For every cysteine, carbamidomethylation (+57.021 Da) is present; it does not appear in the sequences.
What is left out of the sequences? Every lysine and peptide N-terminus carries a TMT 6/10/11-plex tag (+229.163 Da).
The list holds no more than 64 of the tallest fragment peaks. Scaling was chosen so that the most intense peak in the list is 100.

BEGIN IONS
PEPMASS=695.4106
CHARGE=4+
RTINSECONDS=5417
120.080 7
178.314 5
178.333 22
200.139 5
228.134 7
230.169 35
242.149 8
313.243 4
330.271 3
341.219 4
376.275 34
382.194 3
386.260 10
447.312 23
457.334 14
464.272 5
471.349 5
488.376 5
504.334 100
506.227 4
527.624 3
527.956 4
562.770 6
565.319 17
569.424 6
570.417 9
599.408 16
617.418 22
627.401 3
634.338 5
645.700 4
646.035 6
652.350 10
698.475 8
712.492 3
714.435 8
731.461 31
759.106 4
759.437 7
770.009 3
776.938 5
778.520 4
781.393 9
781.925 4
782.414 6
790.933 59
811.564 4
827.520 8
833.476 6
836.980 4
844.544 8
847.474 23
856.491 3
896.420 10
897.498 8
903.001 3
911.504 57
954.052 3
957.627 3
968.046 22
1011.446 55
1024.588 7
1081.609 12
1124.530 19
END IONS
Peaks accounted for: 376.275 (y1), 447.312 (y2), 504.334 (y3), 617.418 (y4), 731.461 (y5), 844.544 (y6), 957.627 (y7), 778.520 (y10++), 464.272 (b2), 565.319 (b3), 652.350 (b4), 781.393 (b5), 896.420 (b6), 1011.446 (b7), 1124.530 (b8), 790.933 (b10++), 847.474 (b11++), 911.504 (b12++), 968.046 (b13++), 1024.588 (b14++), 1081.609 (b15++), 599.408 (y4-H2O), 714.435 (y5-NH3), 827.520 (y6-NH3), 770.009 (y10-NH3++), 634.338 (b4-H2O), 781.925 (b10-H2O++), 782.414 (b10-NH3++), 200.139 (int(LN-CO)), 228.134 (int(LN)), 242.149 (int(LQ)), 341.219 (int(ILN)), 457.334 (int(VK)), 471.349 (int(KL)), 570.417 (int(LVK)), 698.475 (int(VKLQ)), 712.492 (int(KLQI)), 120.080 (Imm-F), 230.169 (intact tag)
ID: SFTSEDDLVKLQILNLGAK
Probability: 0.99
Formula: C117[13C]12H215N26[15N]3O37 | Monoisotopic mass: 2777.6147 Da | Mass error: -0.5 ppm | Bonds covered: 17 of 18 | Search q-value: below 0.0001

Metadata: Organism(s): Homo sapiens. Cleaved with trypsin. Peptides were fragmented with HCD and the spectra were recorded on Orbitrap Fusion Lumos.